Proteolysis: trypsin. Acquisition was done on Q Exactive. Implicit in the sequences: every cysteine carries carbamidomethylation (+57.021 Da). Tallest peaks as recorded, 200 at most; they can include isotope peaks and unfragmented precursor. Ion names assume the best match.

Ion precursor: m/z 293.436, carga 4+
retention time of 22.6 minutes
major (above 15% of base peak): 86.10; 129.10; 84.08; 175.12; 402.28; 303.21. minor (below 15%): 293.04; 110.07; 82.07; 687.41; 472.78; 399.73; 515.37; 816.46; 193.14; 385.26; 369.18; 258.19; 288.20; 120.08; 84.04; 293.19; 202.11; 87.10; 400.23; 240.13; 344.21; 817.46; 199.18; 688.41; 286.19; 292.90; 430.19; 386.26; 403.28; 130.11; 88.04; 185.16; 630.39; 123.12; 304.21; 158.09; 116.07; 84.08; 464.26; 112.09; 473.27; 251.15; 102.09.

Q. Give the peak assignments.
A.
mz,ion
86.10,immonium L/I
84.08,immonium K-NH3
175.12,y1
402.28,y3
303.21,y2
687.41,y6
472.78,y8^2
399.73,y7-H2O^2
515.37,y4
816.46,y7
385.26,y3-NH3
258.19,y4^2
84.04,immonium E-H2O
87.10,immonium L/I+i
400.23,y7-H2O^2+i
344.21,y6^2
199.18,a2
688.41,y6+i
286.19,y2-NH3
430.19,internal KEGD
386.26,y3-NH3+i
403.28,y3+i
88.04,immonium D
630.39,y5
304.21,y2+i
158.09,y1-NH3
464.26,y8-NH3^2
112.09,immonium R-NH3

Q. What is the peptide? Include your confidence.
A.
1. LIKEGDIVKR 99%